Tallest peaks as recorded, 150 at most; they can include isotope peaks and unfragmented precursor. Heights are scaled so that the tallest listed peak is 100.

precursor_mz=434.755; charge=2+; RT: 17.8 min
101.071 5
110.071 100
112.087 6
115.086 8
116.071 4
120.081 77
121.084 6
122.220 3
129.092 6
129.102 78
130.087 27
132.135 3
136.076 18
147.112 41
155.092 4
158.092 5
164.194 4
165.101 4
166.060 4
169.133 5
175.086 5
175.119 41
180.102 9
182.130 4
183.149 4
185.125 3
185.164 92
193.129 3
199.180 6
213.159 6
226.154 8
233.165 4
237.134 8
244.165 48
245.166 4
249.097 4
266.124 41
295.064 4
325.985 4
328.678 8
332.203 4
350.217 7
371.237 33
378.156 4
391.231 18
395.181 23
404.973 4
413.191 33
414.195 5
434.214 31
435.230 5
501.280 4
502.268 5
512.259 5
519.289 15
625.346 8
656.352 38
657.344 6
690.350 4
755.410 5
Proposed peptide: LVHQFPK
Match confidence: 0.99
Calculated monoisotopic mass: 867.4967 Da; Explained intensity: 72%; Backbone bonds with an ion: 6 of 6; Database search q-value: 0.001; Observed mass: 867.495 Da
Interpreted peaks: 101.071 -> imm(Q), 110.071 -> imm(H), 120.081 -> imm(F), 121.084 -> imm(F) isotope, 129.102 -> y1-H2O, 130.087 -> y1-NH3, 147.112 -> y1, 185.164 -> a2, 213.159 -> b2, 226.154 -> y2-H2O, 237.134 -> internal VH, 244.165 -> y2, 245.166 -> y2 isotope, 266.124 -> internal HQ, 328.678 -> y5++, 332.203 -> b3-H2O, 350.217 -> b3, 391.231 -> y3, 413.191 -> internal HQF, 414.195 -> internal HQF isotope, 501.280 -> y4-H2O, 502.268 -> y4-NH3, 512.259 -> internal VHQF, 519.289 -> y4, 625.346 -> b5, 656.352 -> y5, 755.410 -> y6

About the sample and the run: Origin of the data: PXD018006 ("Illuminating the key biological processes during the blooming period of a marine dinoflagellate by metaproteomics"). Sampled organism(s): Prorocentrum donghaiense. Experimental condition: material: cells (field phytoplankton); setting: coastal sea, dinoflagellate bloom area; extract: tryptic peptides, high-pH reversed-phase fraction. Protease used: trypsin. Acquisition details: instrument Q Exactive HF, fragmentation HCD.